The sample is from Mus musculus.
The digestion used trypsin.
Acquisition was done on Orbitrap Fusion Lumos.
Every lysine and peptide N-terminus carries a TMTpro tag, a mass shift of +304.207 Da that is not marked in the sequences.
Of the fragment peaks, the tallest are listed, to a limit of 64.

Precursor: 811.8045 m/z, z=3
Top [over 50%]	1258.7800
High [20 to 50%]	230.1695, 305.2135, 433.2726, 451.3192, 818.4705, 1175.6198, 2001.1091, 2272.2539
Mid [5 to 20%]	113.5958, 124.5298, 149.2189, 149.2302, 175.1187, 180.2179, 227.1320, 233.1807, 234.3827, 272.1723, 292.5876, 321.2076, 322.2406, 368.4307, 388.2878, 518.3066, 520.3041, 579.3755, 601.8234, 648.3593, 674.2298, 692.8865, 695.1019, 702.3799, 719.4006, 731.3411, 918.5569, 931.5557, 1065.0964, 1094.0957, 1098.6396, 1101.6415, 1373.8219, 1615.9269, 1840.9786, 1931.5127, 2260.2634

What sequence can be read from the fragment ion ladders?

The precursor ion at m/z 811.8045 carries charge 3+, so its neutral mass is 2432.392 Da.

Beginning at water plus a proton (19.018), read the y ions from the C-terminus:
y1 451.3192: +432.3014 = K(+304.21)
y2 579.3755: +128.0563 = Q
y(n) 918.5569: +339.1814 = residues left unassigned
y(n) 1258.7800: +340.2231 = residues left unassigned
y(n) 1373.8219: +115.0419 = D
Last y ion to MH+: 1059.58 = residues left unassigned

b ions in order from the N-terminus, measured from a proton (1.007):
b1 433.2726: +432.2653 = Q with the terminal +304.21
b2 520.3041: +87.0315 = S
b3 648.3593: +128.0552 = Q
b4 719.4006: +71.0413 = A
b5 818.4705: +99.0699 = V
b6 931.5557: +113.0852 = L/I
b8 1175.6198: +244.0641 = a mass that would fit D + E

Given the precursor mass, the b ion at 931.5557 and the y ion at 1373.8219 break bonds that are 129.03 apart: E

These singly charged ions give only part of the sequence: QSQAVLED(340.2231 Da)(339.1814 Da)QK. Read L as L or I.

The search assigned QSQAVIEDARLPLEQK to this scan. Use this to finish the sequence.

340.2231 = ARL (calculated 340.222)
339.1814 = PLE (calculated 339.179)
The peptide's calculated mass is 2432.388 Da.

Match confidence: secure, 99%
Ions assigned:
y_1 +K: 451.3192
y_2 +Q: 579.3755
y_5 +PLE: 918.5569
y_8 +ARL: 1258.7800
y_9 +D: 1373.8219
y_11 +IE: 1615.9269
y_15: 2001.1091
b_1 +Q: 433.2726
b_2 +S: 520.3041
b_3 +Q: 648.3593
b_4 +A: 719.4006
b_5 +V: 818.4705
b_6 +I: 931.5557
b_8 +ED: 1175.6198
b_4-NH3: 702.3799
b_10-H2O^2: 692.8865
tag ion: 305.2135